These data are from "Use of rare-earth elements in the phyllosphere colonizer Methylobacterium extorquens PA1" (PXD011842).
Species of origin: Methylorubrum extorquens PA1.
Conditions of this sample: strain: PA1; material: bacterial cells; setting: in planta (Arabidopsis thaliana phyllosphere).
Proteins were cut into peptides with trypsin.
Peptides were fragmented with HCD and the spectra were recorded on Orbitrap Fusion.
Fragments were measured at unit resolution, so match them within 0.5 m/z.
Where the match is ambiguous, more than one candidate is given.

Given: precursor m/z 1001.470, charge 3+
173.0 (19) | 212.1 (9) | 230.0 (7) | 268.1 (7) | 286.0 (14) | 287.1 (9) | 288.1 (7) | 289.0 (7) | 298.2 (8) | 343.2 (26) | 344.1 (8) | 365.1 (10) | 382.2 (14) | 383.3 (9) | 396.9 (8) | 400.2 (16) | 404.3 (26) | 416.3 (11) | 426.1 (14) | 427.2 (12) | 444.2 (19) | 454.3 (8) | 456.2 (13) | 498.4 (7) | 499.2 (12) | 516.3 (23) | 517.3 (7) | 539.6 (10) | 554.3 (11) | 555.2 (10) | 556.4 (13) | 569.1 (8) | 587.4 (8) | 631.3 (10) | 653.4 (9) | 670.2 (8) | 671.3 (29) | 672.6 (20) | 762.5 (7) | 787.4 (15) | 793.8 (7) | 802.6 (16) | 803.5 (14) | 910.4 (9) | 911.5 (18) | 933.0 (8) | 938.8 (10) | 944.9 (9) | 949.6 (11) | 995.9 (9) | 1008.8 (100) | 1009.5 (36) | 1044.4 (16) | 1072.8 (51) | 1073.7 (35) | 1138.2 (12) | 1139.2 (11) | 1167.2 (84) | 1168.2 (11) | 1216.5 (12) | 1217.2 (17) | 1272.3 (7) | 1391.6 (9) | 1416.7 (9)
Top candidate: [Carbamyl]-ELGTQVGMGAPVSEPDYGQQKGPNDTAGR
Assignment confidence: 85%
Modified residues: carbamylation on the N-terminus
Elemental formula: C124H196N38O47S
Explained intensity: 40%
Cleavages seen: 13 of 28
From protein: Uncharacterized protein (KEC54_21510, A0AAX3WC83)
Taxon: Methylorubrum extorquens
Residues whose order the peaks leave open: L2-G3, G9-A10, P11-V12, S13-E14, P15-D16, Y17-K21, G22-D25, T26-R29
Interpreted peaks:
  173.0 b1
  268.1 b2-H2O
  343.2 b3
  404.3 y4
  426.1 b4-H2O
  444.2 b4
  554.3 b5-H2O
  653.4 b6-H2O
  671.3 b6
  787.4 y8
  802.6 y15(2+)
  910.4 y17(2+)
  1008.8 y19(2+)
  1044.4 b20(2+) or y20(2+)
  1072.8 y21(2+)
  1138.2 y22(2+)
  1216.5 y24(2+)
  1391.6 y13